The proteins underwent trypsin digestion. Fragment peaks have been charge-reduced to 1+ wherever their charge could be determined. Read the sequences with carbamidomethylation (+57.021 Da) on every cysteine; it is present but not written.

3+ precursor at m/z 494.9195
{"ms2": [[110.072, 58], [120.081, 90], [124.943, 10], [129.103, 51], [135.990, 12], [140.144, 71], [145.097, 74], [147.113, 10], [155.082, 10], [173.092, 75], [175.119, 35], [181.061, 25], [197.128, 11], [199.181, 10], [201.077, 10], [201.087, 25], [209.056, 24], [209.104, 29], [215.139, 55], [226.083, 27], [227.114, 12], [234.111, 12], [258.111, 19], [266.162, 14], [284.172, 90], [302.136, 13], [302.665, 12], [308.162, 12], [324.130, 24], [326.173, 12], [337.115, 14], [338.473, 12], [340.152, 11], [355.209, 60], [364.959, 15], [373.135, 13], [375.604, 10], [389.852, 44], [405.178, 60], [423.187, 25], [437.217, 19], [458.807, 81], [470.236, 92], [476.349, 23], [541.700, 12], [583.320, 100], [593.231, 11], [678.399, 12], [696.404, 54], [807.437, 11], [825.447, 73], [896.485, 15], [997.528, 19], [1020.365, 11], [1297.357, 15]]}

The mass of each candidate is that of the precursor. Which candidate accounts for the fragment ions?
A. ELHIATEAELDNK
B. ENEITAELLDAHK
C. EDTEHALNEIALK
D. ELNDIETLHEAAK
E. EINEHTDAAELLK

Choice B, ENEITAELLDAHK.

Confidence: 0.99
Interpreted peaks: 147.113 -> y1, 284.172 -> y2, 355.209 -> y3, 470.236 -> y4, 583.320 -> y5, 696.404 -> y6, 825.447 -> y7, 896.485 -> y8, 997.528 -> y9, 373.135 -> b3, 129.103 -> y1-H2O, 266.162 -> y2-H2O, 678.399 -> y6-H2O, 807.437 -> y7-H2O, 226.083 -> b2-H2O, 302.136 -> internal TAE, 324.130 -> internal DAH, 437.217 -> internal LDAH, 110.072 -> Imm-H